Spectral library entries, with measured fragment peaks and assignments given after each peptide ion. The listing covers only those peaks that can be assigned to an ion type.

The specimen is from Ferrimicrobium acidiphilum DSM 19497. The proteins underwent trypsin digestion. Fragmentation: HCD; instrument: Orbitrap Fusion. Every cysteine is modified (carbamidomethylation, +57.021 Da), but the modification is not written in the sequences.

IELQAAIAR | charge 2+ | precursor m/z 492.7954
- 101.071 (36) Q immonium
- 175.118 (54) y1
- 214.157 (45) int LQ-CO
- 215.139 (453) a2
- 242.150 (82) int LQ
- 243.134 (513) b2
- 246.156 (60) y2
- 356.219 (63) b3
- 359.241 (58) y3
- 371.731 (39) y7²⁺
- 430.278 (195) y4
- 501.316 (578) y5
- 612.350 (108) y6-NH3
- 629.375 (535) y6
- 742.460 (1000) y7
- 853.499 (51) y8-H2O
- 854.499 (51) y8-H2O isotope
- 871.503 (332) y8
Match confidence: 0.99

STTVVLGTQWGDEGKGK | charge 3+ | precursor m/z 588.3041
- 159.091 (109) W immonium
- 161.091 (155) a2
- 171.076 (99) b2-H2O
- 189.086 (195) b2
- 204.134 (86) y2
- 272.123 (275) b3-H2O
- 300.192 (91) int TVV
- 371.190 (136) b4-H2O
- 389.202 (102) b4
- 518.294 (90) y5
- 581.777 (484) y11²⁺
- 629.317 (105) y12-H2O²⁺
- 633.324 (75) y6
- 638.321 (653) y12²⁺
- 678.852 (98) y13-H2O²⁺
- 679.347 (197) y13-NH3²⁺
- 687.854 (899) y13²⁺
- 688.356 (1000) y13²⁺ isotope
- 690.342 (454) y7
- 737.389 (320) y14²⁺
- 778.913 (77) y15-H2O²⁺
- 779.406 (90) y15-NH3²⁺
- 787.913 (586) y15²⁺
- 876.419 (484) y8
- 987.447 (78) y9-NH3
- 1004.472 (104) y9
- 1105.524 (82) y10
- 1162.549 (330) y11
- 1275.632 (193) y12
Match confidence: 0.99